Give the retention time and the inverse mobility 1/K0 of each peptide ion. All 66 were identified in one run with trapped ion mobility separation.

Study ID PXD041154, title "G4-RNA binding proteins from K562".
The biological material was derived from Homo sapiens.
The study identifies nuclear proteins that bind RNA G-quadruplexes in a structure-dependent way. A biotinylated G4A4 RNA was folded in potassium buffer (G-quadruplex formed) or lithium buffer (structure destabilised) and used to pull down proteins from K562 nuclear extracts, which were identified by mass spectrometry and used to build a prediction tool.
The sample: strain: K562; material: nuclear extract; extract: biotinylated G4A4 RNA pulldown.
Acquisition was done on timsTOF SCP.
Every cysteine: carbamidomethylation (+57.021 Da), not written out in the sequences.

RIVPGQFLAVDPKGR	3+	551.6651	22.3	0.894
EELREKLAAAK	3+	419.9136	12.0	0.730
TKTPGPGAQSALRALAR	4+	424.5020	18.4	0.767
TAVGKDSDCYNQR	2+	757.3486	8.6	0.977
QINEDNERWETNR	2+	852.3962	14.6	1.022
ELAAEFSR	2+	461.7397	18.9	0.795
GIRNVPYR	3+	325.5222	12.2	0.663
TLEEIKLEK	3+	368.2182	18.1	0.719
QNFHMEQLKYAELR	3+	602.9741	22.9	0.874
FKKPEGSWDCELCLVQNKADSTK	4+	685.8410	23.8	0.909
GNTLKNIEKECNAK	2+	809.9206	11.8	1.019
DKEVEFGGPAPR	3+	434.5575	15.6	0.754
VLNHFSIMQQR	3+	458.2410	21.2	0.736
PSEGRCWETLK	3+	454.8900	16.8	0.742
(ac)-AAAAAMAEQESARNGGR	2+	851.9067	22.3	1.087
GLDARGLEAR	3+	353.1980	15.1	0.686
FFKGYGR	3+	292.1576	14.4	0.669
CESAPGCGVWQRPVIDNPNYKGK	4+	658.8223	20.6	0.924
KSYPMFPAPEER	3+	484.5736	20.9	0.767
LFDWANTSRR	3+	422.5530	23.5	0.729
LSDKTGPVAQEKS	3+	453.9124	8.6	0.708
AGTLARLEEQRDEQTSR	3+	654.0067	15.0	0.884
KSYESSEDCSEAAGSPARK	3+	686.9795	8.2	0.890
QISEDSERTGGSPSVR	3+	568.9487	10.6	0.825
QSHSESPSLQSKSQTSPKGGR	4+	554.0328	6.4	0.841
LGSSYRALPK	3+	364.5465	13.5	0.694
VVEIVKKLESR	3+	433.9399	18.9	0.747
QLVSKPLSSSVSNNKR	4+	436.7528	11.2	0.785
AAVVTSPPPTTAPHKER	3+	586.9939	10.1	0.807
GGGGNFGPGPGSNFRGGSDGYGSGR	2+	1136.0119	18.1	1.149
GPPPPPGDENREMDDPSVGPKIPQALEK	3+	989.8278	22.0	1.047
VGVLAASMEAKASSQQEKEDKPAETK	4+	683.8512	16.0	0.922
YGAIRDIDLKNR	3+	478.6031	16.9	0.774
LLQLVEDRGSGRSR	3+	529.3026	16.5	0.834
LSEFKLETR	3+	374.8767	19.0	0.694
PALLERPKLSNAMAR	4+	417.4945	18.7	0.768
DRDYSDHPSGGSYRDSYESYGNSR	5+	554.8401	14.6	0.860
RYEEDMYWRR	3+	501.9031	17.6	0.781
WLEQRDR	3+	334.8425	12.3	0.677
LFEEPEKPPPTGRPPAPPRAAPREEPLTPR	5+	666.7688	17.5	0.966
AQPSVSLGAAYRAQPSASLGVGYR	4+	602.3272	18.5	0.882
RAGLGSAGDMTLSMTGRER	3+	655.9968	19.7	0.937
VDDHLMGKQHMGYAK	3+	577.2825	12.8	0.882
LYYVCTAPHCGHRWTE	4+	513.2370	19.0	0.809
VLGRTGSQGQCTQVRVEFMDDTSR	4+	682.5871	21.2	0.898
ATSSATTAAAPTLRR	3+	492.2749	12.0	0.807
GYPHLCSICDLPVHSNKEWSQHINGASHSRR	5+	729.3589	20.7	0.935
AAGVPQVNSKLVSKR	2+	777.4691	14.3	1.049
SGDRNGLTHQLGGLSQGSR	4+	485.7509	16.0	0.782
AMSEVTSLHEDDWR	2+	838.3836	22.3	1.041
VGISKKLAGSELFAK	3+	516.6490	20.2	0.853
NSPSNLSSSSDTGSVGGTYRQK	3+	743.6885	13.3	0.968
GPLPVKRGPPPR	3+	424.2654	9.4	0.750
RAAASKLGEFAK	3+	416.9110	11.9	0.756
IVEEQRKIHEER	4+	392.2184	7.2	0.699
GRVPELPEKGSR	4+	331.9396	11.6	0.689
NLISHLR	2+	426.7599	16.6	0.770
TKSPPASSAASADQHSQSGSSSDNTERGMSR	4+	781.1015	8.0	0.971
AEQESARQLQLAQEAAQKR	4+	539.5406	16.6	0.829
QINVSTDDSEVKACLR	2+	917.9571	19.8	1.089
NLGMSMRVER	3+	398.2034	17.3	0.697
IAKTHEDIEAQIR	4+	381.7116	13.4	0.715
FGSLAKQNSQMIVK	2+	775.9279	17.9	1.073
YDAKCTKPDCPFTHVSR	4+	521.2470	13.5	0.830
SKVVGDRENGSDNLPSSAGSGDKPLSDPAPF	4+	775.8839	22.2	0.858
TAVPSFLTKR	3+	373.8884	21.2	0.711